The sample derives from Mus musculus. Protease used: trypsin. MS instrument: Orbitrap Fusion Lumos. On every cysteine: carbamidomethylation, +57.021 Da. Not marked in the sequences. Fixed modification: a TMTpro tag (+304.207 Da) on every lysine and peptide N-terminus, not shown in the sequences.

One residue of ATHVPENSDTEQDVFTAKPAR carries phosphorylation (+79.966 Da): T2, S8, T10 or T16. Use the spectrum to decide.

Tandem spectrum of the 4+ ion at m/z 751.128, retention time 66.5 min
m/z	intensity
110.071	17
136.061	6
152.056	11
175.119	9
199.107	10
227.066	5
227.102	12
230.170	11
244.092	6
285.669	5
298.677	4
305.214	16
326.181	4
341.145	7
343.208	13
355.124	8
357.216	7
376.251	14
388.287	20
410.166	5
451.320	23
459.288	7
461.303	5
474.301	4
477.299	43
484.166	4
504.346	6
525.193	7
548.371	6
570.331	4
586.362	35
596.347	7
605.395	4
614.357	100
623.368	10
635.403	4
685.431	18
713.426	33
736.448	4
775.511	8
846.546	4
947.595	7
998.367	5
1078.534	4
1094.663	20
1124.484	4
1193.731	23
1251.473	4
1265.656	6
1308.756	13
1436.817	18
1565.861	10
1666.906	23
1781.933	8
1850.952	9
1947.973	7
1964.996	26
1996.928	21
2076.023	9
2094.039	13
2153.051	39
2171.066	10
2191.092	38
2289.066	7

S8 is the modified position, so the peptide reads ATHVPENS(+79.97)DTEQDVFTAKPAR. S8, not T10, is consistent with y12 at 1666.906 and y13 at 1781.933. Supporting ion data: b2 at 477.299, b3 at 614.357 and b4 at 713.426. Fit: S8, not T2. Take y7 at 1094.663, y8 at 1193.731 and y12 at 1666.906: this evidence fits S8 and not T16.

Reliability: 98%
Peaks accounted for: 175.119 [y1] | 343.208 [y3] | 775.511 [y4] | 846.546 [y5] | 947.595 [y6] | 474.301 [y6 2+] | 1094.663 [y7] | 1193.731 [y8] | 1308.756 [y9] | 1436.817 [y10] | 1565.861 [y11] | 1666.906 [y12] | 1781.933 [y13] | 2289.066 [y17] | 376.251 [b1] | 477.299 [b2] | 614.357 [b3] | 713.426 [b4] | 357.216 [b4 2+] | 326.181 [y3-NH3] | 1850.952 [y14-H3PO4] | 1964.996 [y15-H3PO4] | 2094.039 [y16-H3PO4] | 2191.092 [y17-H3PO4] | 459.288 [b2-H2O] | 596.347 [b3-H2O] | 298.677 [b3-H2O 2+] | 586.362 [a3] | 685.431 [a4] | 199.107 [int(PE-CO)] | 227.102 [int(PE)] | 244.092 [int(EN)] | 341.145 [int(PEN)] | 504.346 [int(AK)] | 605.395 [int(TAK)] | 110.071 [immonium H] | 305.214 [cleaved tag]